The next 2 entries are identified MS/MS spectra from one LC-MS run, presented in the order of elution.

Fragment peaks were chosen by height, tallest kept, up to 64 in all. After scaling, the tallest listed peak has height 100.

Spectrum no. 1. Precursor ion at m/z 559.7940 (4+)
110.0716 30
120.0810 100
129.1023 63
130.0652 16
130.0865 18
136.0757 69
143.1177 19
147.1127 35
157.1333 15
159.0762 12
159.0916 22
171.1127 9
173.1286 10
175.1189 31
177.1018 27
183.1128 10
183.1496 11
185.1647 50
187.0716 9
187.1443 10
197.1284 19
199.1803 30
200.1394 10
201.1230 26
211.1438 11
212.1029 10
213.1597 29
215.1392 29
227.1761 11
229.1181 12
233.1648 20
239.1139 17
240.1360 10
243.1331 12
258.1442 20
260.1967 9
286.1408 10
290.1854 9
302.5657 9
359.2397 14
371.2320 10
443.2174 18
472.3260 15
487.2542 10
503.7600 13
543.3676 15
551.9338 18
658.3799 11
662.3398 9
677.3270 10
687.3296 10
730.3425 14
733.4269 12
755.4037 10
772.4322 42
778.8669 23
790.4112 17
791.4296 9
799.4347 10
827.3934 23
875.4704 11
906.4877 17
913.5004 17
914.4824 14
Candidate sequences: {"VLVTGLPPSGSWQDLKDHMR": "90%"}
Calculated monoisotopic mass: 2235.1470 Da
Precursor error: -0.1 ppm
From protein: RRM domain-containing protein (GEV33_009044, A0A8J6HG12)
Residues: 148-167
Species: Tenebrio molitor
Residues the ladder does not order: V1-L2, V3-L6, S9-D17, H18-M19
Matched peaks:
* 110.07 = imm(H)
* 159.09 = imm(W)
* 175.12 = y1
* 185.16 = a2
* 213.16 = b2
* 240.14 = internal VTG-H2O
* 258.14 = internal VTG
* 371.23 = internal LVTG
* 443.22 = y3
* 551.93 = y14^3+
* 730.34 = y12^2+
* 778.87 = y13^2+
* 827.39 = y14^2+

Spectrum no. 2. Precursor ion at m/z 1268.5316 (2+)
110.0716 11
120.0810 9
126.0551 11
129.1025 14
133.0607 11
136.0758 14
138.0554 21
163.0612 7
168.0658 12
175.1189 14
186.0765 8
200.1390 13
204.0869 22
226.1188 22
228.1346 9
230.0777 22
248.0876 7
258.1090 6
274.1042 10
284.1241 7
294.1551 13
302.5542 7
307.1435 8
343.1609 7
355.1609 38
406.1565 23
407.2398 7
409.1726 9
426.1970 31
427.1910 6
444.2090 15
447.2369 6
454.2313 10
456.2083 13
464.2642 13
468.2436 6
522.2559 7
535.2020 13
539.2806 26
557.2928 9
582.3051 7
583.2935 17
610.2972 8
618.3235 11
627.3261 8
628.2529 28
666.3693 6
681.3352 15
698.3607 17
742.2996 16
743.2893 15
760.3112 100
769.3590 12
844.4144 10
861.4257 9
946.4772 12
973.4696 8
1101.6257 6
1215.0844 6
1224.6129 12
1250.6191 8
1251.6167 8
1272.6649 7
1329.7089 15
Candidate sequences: {"DNLTLWTSDTQGEADEPQETGDN": "90%"}
Calculated monoisotopic mass: 2535.0521 Da
Precursor error: -1.4 ppm
From protein: 14-3-3 protein zeta (A0A0D3RLR7)
Residues: 226-248
Species: Tenebrio molitor
Residues the ladder does not order: D1-N2, W6-T7, S8-E16, P17-Q18, T20-G21
Matched peaks:
* 133.06 = y1
* 230.08 = b2
* 248.09 = y2
* 258.11 = internal GEA
* 274.10 = internal TGD
* 343.16 = b3
* 355.16 = internal EPQ
* 406.16 = y4
* 426.20 = b4-H2O
* 444.21 = b4
* 456.21 = internal PQET
* 535.20 = y5
* 539.28 = b5-H2O
* 557.29 = b5
* 628.25 = internal PQETGD
* 742.30 = y7-H2O
* 743.29 = y7-NH3
* 760.31 = y7
* 844.41 = b7

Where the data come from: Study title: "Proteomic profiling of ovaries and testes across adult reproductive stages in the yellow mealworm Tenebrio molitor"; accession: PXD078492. Species sampled: Tenebrio molitor. Experimental condition: material: ovary; time: 1 days post-eclosion. Proteins were proteolysed with trypsin. Instrument and fragmentation method: Q Exactive HF, HCD.